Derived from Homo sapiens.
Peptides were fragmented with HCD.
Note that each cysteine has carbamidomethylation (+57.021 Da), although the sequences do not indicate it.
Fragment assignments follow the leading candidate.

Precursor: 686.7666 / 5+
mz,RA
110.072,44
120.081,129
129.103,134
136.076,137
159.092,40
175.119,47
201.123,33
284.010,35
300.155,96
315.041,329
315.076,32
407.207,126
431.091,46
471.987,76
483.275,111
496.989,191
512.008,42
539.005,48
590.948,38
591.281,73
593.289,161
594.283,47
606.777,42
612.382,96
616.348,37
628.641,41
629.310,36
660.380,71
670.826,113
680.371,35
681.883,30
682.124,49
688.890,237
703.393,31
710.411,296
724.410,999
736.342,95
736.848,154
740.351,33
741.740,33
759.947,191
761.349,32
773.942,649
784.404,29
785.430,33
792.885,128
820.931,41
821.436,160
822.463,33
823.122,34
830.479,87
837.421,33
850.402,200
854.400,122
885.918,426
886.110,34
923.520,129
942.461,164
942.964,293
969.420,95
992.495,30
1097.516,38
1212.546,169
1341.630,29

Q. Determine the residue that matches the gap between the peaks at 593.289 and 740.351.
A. The interval measures 147.062 and matches phenylalanine (F), residue mass 147.068.

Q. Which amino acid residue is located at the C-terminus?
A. R, that is, arginine.

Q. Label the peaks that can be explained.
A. 175.119 -> y1+ +R; 407.207 -> y3+ +MT; 593.289 -> y4+ +W; 740.351 -> y5+ +F; 854.400 -> y6+ +N; 969.420 -> y7+ +D; 1097.516 -> y8+ +K; 1212.546 -> y9+ +D; 606.777 -> y9++; 670.826 -> y10++ +K; 736.342 -> y11++ +M; 792.885 -> y12++ +I; 850.402 -> y13++ +D; 885.918 -> y14++ +A; 590.948 -> y14+++; 942.461 -> y15++ +L; 628.641 -> y15+++; 660.380 -> b11++; 688.890 -> b12++ +G; 724.410 -> b13++ +A; 483.275 -> b13+++; 773.942 -> b14++ +V; 830.479 -> b15++ +L; 923.520 -> b17++ +AD; 680.371 -> b12-NH3++; 300.155 -> int(LAD); 110.072 -> H immonium; 120.081 -> F immonium; 159.092 -> W immonium; 591.281 -> y14+++ iso1; 736.848 -> y11++ iso1; 942.964 -> y15++ iso1

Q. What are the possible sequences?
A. PPRRKHMVFLGGAVLADIMKDKDNFWMTR (0.99)

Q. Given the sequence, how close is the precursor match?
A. With a calculated m/z of 686.7630, the error comes to +5.3 ppm.

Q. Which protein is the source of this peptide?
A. Actin-related protein 2 (ACTR2, P61160), residues 347 to 375.

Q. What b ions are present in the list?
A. b11, b12, b13, b14, b15 and b17.

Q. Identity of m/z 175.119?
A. Identity of m/z 175.119: y1+ - the last residue (R), charge 1+.